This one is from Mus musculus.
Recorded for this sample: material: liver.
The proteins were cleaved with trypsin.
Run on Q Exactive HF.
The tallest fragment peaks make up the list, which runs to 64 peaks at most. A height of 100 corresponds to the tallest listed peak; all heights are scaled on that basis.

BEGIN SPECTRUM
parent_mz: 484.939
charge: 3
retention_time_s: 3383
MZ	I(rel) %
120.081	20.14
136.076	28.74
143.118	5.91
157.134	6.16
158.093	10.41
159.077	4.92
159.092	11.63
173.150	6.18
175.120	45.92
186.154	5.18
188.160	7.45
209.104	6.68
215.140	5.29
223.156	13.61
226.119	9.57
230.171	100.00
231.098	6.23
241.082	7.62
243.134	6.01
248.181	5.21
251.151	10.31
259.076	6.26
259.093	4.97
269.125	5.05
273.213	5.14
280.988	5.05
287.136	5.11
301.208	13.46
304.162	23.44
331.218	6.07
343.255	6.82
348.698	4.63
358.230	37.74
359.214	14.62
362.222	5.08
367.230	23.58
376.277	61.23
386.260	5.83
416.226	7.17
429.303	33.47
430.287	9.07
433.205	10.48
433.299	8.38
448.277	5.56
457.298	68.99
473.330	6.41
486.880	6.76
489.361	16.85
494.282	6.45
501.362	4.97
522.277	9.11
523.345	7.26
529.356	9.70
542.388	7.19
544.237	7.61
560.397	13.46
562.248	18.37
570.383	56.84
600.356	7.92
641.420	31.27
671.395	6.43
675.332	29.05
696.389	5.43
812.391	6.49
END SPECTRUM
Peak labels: 158.093 = y1-NH3 | 175.120 = y1 | 209.104 = int(AH) | 215.140 = int(LE-CO) | 223.156 = int(HL-CO) | 230.171 = whole tag | 231.098 = int(EE-CO) | 241.082 = int(EE-H2O) | 243.134 = int(LE) | 251.151 = int(HL) | 259.093 = int(EE) | 273.213 = a1 | 287.136 = y2-NH3 | 301.208 = b1 | 304.162 = y2 | 358.230 = b2 | 429.303 = a3 | 433.205 = y3 | 457.298 = b3 | 542.388 = a4 | 544.237 = y4-H2O | 562.248 = y4 | 570.383 = b4 | 641.420 = b5 | 675.332 = y5 | 812.391 = y6
Peptide candidates: {"(tmt)-AGVLAHLEEER": "confident"}
Modified residues: a TMT 6/10/11-plex tag on the N-terminus; Formula: C60[13C]4H106N17[15N]O20; Calculated monoisotopic mass: 1451.7935 Da; Explained intensity: 60%; Bond coverage: 10 of 10; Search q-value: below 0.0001; Measured neutral mass: 1451.795 Da; Residues whose order the peaks leave open: none